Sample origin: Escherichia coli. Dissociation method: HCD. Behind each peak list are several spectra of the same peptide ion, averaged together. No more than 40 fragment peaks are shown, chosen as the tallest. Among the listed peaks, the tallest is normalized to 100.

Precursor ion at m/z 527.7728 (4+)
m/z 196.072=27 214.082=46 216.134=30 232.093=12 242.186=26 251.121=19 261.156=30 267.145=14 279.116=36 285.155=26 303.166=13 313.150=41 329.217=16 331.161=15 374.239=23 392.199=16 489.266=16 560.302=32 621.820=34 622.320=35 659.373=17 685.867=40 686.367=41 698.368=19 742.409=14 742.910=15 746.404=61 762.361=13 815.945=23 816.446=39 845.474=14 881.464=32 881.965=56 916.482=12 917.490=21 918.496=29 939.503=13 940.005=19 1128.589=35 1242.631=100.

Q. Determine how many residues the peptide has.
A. Residue count: 20.

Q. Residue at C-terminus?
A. The residue is lysine (K).

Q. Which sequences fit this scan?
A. GSSVM(+15.99)FLKPGDQVSVADLNK
How sure: 99%
Not ruled out: nothing close

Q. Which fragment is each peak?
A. y12 (1242.631); y7 (746.404); b3-H2O (214.082); y13++ isotope (686.367); b4-H2O (313.150); y13++ (685.867); y15++ isotope (816.446); y12++ isotope (622.320); y12++ (621.820); y5 (560.302); y2 (261.156); internal-LK (242.186); y3 (374.239); y15++ (815.945); y6 (659.373); y4 (489.266); y14++ isotope (742.910); b4 (331.161); y8 (845.474); y14++ (742.409); a4 (303.166); b3 (232.093)

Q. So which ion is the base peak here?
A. m/z: 1242.631 | Ion: y12 | Description: the last 12 residues (PGDQVSVADLNK), charge 1+

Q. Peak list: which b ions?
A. b3 and b4.